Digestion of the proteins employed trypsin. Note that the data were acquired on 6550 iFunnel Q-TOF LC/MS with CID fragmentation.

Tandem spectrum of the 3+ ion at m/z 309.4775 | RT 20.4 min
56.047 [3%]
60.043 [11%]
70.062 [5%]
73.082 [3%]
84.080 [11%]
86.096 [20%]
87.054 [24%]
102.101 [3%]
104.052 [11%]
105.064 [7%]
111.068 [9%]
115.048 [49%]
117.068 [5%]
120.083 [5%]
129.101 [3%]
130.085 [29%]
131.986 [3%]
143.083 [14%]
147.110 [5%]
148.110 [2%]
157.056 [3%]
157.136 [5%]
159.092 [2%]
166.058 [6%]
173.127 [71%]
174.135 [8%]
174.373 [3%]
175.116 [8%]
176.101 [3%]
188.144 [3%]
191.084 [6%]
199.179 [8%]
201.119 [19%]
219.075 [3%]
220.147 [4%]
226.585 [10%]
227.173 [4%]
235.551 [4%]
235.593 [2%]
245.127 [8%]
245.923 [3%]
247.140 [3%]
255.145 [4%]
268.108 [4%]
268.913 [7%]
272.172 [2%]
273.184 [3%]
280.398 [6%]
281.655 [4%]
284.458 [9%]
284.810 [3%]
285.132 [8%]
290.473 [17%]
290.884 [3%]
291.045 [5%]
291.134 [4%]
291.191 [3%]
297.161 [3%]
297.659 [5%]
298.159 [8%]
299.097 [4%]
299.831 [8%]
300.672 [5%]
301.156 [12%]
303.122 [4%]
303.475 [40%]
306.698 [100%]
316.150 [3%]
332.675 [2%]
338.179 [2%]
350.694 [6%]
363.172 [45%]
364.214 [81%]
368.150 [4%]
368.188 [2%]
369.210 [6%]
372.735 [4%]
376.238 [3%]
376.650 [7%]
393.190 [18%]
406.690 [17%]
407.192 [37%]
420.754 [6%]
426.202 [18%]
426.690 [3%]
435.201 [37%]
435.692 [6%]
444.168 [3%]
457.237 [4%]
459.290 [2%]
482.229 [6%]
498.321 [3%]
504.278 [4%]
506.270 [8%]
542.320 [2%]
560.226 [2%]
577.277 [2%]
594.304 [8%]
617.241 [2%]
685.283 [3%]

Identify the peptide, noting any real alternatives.
GGSMHFYK
Match confidence: 99%
Could also be: none in contention

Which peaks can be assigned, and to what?
- b2, 115.048
- y5^2, 363.172
- p-H2O^3, 303.475
- y7^2, 435.201
- y1-NH3, 130.085
- a2, 87.054
- y7-H2O^2, 426.202
- y6^2, 406.690
- immonium K-NH3, 84.080
- immonium S, 60.043
- immonium M, 104.052
- b5-H2O^2, 226.585
- y4, 594.304
- y1, 147.110
- y4^2, 297.659
- immonium F, 120.083
- y3, 457.237
- y1-H2O, 129.101
- y7-NH3^2, 426.690
- b5^2, 235.593
- b6, 617.241
- y4-NH3, 577.277